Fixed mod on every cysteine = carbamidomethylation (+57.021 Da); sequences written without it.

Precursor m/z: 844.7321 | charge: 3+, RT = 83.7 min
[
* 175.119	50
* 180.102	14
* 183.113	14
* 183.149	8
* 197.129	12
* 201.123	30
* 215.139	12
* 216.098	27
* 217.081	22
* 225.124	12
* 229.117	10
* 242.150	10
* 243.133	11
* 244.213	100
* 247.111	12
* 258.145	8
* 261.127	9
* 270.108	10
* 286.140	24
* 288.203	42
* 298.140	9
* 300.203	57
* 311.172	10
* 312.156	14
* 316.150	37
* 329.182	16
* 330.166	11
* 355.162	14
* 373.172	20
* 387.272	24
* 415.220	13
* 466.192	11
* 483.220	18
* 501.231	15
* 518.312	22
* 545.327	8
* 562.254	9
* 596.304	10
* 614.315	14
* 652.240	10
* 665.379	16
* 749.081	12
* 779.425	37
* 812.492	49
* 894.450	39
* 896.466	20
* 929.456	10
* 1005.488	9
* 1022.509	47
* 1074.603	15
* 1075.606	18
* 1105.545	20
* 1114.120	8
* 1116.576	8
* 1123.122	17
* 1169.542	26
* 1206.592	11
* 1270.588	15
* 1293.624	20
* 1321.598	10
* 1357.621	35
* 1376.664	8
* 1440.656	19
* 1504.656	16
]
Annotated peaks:
y1: 175.119
y2: 288.203
y3: 387.272
y4: 518.312
y5: 665.379
y6: 779.425
y7: 894.450
y8: 1022.509
y9: 1169.542
y10: 1270.588
y11: 1357.621
y12: 1504.656
b3: 286.140
b4: 373.172
b5: 501.231
b6: 614.315
b9: 929.456
y8-NH3: 1005.488
y9-CH4SO: 1105.545
y10-CH4SO: 1206.592
y11-CH4SO: 1293.624
y12-CH4SO: 1440.656
b4-H2O: 355.162
b5-H2O: 483.220
b6-H2O: 596.304
a3: 258.145
internal LS-H2O: 183.113
internal LS: 201.123
internal SQ: 216.098
internal SE: 217.081
internal DL: 229.117
internal QI: 242.150
internal VM[Oxidation]: 247.111
internal DLS-H2O: 298.140
internal LSQ-H2O: 311.172
internal ISE-H2O: 312.156
internal DLS: 316.150
internal LSQ: 329.182
internal ISE: 330.166
internal SEVV: 415.220
Peptide: GDLSQISEVVM[Oxidation]STM[Oxidation]QDNFMVIR
Confidence in the match: confident, 99%
Modifications: oxidation on M11 and oxidation on M14
Formula: C105H174N28O38S3
Precursor error: +1.5 ppm
Intensity explained: 64%
Bond coverage: 17 of 21
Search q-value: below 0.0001
Protein: Unconventional myosin IB (EHI_110810, C4LUC7)

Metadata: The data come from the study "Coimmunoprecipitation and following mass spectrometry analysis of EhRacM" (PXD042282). Derived from Entamoeba histolytica HM-1:IMSS. Sample conditions: strain: HM-1:IMSS; material: trophozoites; genotype: empty vector (pEhEx-HA mock); treatment: DSP crosslinking; medium: BIS medium; extract: anti-HA co-immunoprecipitation eluate. Peptides were generated by digestion with trypsin. The mass spectrometer used for acquisition was Orbitrap Fusion Lumos.